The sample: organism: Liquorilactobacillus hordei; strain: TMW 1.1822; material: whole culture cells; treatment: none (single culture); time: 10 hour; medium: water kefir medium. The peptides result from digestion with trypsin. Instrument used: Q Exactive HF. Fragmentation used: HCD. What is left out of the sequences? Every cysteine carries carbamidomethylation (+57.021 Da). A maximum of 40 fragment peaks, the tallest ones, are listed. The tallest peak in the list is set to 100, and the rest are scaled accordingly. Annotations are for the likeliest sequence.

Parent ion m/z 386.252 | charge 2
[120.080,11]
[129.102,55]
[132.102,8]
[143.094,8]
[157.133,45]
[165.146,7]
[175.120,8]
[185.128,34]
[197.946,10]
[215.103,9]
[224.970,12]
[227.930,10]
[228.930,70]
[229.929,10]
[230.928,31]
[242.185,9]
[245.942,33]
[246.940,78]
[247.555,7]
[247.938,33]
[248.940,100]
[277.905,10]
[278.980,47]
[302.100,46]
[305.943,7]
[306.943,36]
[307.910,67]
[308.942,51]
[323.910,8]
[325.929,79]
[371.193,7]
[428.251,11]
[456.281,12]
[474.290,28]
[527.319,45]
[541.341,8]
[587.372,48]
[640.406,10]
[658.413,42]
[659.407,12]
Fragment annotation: 132.102 = y1; 474.290 = y4; 587.372 = y5; 658.413 = y6; 185.128 = b2; 541.341 = b5; 640.406 = b6; 456.281 = y4-H2O; 157.133 = a2; 428.251 = int. AIKD
Best candidate: IAIKDVI, 98%
PTMs: none | Elemental formula: C36H66N8O10 | Calculated monoisotopic mass: 770.4902 Da | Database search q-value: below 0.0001 | Precursor neutral mass: 770.489 Da | Order not fixed by the main ion series: K4-D5